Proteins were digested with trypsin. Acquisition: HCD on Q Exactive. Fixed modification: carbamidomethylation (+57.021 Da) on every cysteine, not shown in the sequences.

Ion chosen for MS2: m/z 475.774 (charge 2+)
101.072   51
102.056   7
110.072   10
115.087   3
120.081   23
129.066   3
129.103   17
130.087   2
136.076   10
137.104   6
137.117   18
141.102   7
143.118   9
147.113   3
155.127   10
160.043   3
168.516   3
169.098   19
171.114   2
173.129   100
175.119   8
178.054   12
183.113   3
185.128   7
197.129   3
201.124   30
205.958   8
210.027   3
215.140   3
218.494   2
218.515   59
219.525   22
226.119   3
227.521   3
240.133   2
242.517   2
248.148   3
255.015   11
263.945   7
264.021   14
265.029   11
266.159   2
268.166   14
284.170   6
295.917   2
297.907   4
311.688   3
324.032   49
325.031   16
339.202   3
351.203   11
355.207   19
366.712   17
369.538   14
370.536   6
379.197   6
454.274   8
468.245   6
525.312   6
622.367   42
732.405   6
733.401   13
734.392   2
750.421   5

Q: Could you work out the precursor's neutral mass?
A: The m/z less the proton mass (1.00728), all multiplied by 2, is 949.533 Da.

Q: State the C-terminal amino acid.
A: That is lysine (K).

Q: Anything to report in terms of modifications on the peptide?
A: Yep: a heavy SILAC label on K9.

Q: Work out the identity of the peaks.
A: y1 +K(+8.01) at 155.13, y2 +E at 284.17, y3 +A at 355.21, y4 +V at 454.27, y5 +A at 525.31, y6 +P at 622.37, y6++ at 311.69, y7 +Q at 750.42, b2 +SL at 201.12, y1-H2O at 137.12, y2-H2O at 266.16, y7-H2O at 732.41, y7-NH3 at 733.40, y7-H2O++ at 366.71, b2-H2O at 183.11, a2 at 173.13, int PAV at 268.17, int LQP at 339.20, int PAVAE at 468.25, immonium Q at 101.07, immonium E at 102.06

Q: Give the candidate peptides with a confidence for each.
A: SLQPAVAEK(+8.01)
Chance of being right: 99%